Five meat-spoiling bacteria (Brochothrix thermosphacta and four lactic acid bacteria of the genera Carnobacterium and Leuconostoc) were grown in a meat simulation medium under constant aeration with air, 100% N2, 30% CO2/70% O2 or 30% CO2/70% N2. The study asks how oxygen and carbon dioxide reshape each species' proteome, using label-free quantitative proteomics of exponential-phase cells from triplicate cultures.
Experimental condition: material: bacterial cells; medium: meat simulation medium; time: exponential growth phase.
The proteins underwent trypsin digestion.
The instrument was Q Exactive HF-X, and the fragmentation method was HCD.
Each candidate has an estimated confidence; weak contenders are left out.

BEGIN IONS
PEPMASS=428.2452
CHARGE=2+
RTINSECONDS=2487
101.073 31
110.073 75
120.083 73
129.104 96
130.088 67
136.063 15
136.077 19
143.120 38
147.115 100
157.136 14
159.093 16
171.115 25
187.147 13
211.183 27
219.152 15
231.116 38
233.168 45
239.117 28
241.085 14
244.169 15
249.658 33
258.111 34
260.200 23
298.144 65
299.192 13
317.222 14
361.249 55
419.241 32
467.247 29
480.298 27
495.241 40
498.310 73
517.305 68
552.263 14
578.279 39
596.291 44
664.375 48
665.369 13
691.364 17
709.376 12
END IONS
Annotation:
imm Q	101.07
imm H	110.07
imm F	120.08
y1-H2O	129.10
y1-NH3	130.09
y1	147.12
a2	231.12
b4-H2O²⁺	239.12
y4²⁺	249.66
y2	260.20
y5²⁺	299.19
y3	361.25
precursor-H2O²⁺	419.24
a4	467.25
y4-H2O	480.30
b4	495.24
y4	498.31
b5-H2O	578.28
b5	596.29
b6-H2O	691.36
b6	709.38
ID: (pyro)-QFVHTLK, 99%
Modifications: cyclisation to pyroglutamate on the N-terminus
Calculated monoisotopic mass: 854.4650 Da
Precursor error: +12.6 ppm
Explained intensity: 65%
Order taken from the database: Q1-F2